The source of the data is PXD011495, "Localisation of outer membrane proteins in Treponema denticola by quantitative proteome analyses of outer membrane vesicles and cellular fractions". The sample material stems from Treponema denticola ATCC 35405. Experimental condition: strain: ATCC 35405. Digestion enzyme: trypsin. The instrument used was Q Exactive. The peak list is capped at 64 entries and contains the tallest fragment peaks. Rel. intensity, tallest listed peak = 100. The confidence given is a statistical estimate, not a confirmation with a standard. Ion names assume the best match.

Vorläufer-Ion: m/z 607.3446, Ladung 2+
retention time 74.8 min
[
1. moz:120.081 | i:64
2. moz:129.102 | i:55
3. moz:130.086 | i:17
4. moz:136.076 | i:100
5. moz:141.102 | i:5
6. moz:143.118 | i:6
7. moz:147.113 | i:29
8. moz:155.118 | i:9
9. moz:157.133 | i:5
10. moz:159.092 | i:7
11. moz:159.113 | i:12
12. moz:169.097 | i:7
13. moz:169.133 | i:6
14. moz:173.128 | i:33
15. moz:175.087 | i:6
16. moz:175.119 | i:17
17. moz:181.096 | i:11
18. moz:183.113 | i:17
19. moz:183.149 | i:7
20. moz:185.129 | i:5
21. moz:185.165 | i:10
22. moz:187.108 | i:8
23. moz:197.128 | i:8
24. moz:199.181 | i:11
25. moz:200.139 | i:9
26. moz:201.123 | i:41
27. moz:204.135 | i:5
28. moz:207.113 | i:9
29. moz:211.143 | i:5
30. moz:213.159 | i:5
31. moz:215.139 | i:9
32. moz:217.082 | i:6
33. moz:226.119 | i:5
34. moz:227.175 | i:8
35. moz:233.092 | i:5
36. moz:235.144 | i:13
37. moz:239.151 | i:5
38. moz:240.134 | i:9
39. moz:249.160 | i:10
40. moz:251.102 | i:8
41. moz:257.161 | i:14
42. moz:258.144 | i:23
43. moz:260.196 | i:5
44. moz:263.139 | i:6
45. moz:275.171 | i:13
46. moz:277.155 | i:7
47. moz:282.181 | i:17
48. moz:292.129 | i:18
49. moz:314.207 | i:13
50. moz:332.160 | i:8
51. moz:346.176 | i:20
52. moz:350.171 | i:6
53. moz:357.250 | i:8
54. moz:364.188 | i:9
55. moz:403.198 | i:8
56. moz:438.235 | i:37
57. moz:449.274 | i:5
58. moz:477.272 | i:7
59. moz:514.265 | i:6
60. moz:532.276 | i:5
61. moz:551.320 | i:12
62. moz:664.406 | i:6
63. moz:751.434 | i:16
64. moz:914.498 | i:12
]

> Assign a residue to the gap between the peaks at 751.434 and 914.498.
The spacing of 163.064 matches tyrosine (Y), whose residue mass is 163.063.

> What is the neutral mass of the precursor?
1212.675 Da, where the mass equals 2 times (m/z − 1.00728).

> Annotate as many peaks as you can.
147.11 y1+ +K, 275.17 y2+ +Q, 438.24 y3+ +Y, 551.32 y4+ +I, 664.41 y5+ +L, 751.43 y6+ +S, 914.50 y7+ +Y, 201.12 b2+ +LS, 129.10 y1-H2O+, 130.09 y1-NH3+, 257.16 y2-H2O+, 258.14 y2-NH3+, 183.11 b2-H2O+, 282.18 b3-H2O+, 532.28 b5-H2O+, 173.13 a2+, 159.11 internal SV-CO, 169.10 internal SV-H2O, 187.11 internal SV, 199.18 internal LI-CO, 227.18 internal LI, 233.09 internal YS-H2O, 235.14 internal VY-CO, 249.16 internal IY-CO, 251.10 internal YS, 263.14 internal VY, 277.16 internal IY, 292.13 internal YQ, 314.21 internal SLI, 332.16 internal SVY-H2O, 346.18 internal YSL-H2O, 350.17 internal SVY, 364.19 internal YSL, 477.27 internal YSLI, 136.08 immonium Y

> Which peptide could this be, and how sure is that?
LSVYSLIYQK
Est. probability: 0.99